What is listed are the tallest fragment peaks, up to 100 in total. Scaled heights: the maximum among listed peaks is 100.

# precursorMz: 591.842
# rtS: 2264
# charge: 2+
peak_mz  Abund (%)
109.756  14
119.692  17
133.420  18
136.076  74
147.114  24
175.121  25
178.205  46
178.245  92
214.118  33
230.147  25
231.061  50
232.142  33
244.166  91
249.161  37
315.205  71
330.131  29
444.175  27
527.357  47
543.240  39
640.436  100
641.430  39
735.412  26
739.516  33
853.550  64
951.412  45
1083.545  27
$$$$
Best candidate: DDVNVILVAPK
Confidence in the match: secure, 99%
Competing matches: -
Chemical formula: C53H91N13O17
Theoretical neutral mass: 1181.6656 Da
Cleavages seen: 8 of 10
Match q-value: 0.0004
Neutral mass: 1181.669 Da
What each peak is:
147.11,y1
214.12,internal VN
231.06,b2
244.17,y2
315.21,y3
330.13,b3
444.18,b4
527.36,y5
543.24,b5
640.44,y6
739.52,y7
853.55,y8

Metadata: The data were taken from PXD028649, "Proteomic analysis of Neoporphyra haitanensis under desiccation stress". Derived from Pyropia haitanensis. Recorded for this sample: material: thalli; treatment: hydrated (control). For digestion, trypsin was used. The spectra come from Orbitrap Fusion Lumos, and fragmentation was by HCD.